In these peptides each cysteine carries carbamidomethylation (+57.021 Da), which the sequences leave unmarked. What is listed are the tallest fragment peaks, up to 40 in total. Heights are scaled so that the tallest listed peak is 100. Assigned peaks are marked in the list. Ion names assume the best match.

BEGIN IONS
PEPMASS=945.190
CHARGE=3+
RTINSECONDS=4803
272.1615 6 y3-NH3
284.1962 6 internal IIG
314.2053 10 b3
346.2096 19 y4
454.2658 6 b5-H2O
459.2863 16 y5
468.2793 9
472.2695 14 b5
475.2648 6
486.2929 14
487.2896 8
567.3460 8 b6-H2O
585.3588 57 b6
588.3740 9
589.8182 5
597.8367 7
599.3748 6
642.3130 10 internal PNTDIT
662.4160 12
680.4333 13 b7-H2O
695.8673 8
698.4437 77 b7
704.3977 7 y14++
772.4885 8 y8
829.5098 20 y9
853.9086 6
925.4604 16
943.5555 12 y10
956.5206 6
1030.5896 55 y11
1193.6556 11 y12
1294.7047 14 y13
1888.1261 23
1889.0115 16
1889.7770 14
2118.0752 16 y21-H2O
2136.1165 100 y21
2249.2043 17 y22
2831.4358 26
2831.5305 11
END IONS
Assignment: LVTSALIPNTDITSLTYSNGSLIIGAAK
Reliability: fairly confident, 90%
Intensity explained: 71%; Cleavages seen: 13 of 27; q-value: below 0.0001; Protein match: Uncharacterized conserved protein (SAMN05444388_11022, A0A1M5SJA8)

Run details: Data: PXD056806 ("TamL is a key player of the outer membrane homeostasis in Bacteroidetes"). The sample analysed here came from Flavobacterium johnsoniae. The sample: medium: CYE medium. The proteins were cleaved with trypsin. What were the spectra measured on? timsTOF Pro.